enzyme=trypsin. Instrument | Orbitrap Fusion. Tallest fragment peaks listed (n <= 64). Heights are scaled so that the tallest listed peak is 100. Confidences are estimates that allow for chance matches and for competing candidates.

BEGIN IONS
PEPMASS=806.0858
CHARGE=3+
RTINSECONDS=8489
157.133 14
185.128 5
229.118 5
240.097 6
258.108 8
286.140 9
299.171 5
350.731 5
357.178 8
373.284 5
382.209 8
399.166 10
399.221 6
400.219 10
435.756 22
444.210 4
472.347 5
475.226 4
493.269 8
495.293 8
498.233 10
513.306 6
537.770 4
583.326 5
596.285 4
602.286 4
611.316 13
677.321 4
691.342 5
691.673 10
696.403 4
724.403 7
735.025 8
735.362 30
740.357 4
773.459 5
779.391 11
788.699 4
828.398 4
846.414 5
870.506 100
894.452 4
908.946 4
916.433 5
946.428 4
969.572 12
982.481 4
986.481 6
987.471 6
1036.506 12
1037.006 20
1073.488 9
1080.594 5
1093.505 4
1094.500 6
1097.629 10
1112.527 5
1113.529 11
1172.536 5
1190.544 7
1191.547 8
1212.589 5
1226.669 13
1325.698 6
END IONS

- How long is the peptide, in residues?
  Number of residues: 22.

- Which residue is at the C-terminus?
  Lysine, i.e. K.

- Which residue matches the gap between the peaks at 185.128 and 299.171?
  They sit 114.043 apart, and that matches asparagine (N) (residue mass 114.043).

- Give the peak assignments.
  [(373.28, "y3 +LLK"), (472.35, "y4 +V"), (773.46, "y6 +WD"), (870.51, "y7 +P"), (435.76, "y7 2+"), (969.57, "y8 +V"), (1097.63, "y9 +Q"), (1226.67, "y10 +E"), (185.13, "b2 +AI"), (299.17, "b3 +N"), (400.22, "b4 +T"), (513.31, "b5 +I"), (846.41, "b8 +DAM[Oxidation]"), (1080.59, "y9-NH3"), (382.21, "b4-H2O"), (495.29, "b5-H2O"), (828.40, "b8-H2O"), (1073.49, "b11-H2O"), (157.13, "a2"), (229.12, "int ID"), (240.10, "int EQ-H2O"), (258.11, "int EQ"), (357.18, "int VEQ"), (399.17, "int PWD"), (444.21, "int NTID"), (498.23, "int VPWD"), (611.32, "int PWDVL"), (724.40, "int PWDVLL")]

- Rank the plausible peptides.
  AINTIDAM[Oxidation]SASVEQVPWDVLLK
How sure: secure